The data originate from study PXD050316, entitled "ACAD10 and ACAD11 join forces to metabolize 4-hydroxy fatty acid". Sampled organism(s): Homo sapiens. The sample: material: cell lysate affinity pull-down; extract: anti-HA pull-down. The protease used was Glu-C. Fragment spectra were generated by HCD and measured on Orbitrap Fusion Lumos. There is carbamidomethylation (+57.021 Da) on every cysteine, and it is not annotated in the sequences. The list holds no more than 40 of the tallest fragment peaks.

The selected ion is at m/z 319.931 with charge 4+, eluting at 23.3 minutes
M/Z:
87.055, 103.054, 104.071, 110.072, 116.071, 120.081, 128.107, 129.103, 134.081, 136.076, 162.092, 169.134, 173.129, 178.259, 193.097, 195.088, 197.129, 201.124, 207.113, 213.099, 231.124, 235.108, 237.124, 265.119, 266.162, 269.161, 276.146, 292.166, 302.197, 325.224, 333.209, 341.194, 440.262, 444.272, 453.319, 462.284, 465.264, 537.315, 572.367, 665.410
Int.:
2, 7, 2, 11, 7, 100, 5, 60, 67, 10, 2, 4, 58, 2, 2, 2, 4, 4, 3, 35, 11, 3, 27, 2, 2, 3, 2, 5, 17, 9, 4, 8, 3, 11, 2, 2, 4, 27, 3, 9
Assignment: FSITYKPVKHG
Conf.: 0.99
Other candidates: none in contention
Modified residues: none
Formula: C61H93N15O15
Intensity explained: 63%
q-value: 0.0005
Source protein: Small ribosomal subunit protein uS19 (RPS15, P62841)
Position in protein: 119-129
Observed mass: 1275.695 Da
Labelled peaks: [(120.081, "imm(F)"), (173.129, "int. SI-CO"), (213.099, "y(2)"), (237.124, "int. TY-CO"), (537.315, "y(5)"), (110.072, "imm(H)"), (136.076, "imm(Y)"), (325.224, "int. KPV"), (665.410, "y(6)"), (341.194, "y(3)"), (292.166, "int. YK"), (197.129, "int. PV"), (333.209, "y(6)++"), (169.134, "int. PV-CO"), (201.124, "int. SI"), (465.264, "y(8)++"), (269.161, "y(5)++"), (207.113, "a(2)"), (235.108, "b(2)"), (440.262, "y(4)"), (462.284, "int. PVKH"), (265.119, "int. TY"), (453.319, "int. KPVK"), (195.088, "y(2)-H2O"), (266.162, "int. KH")]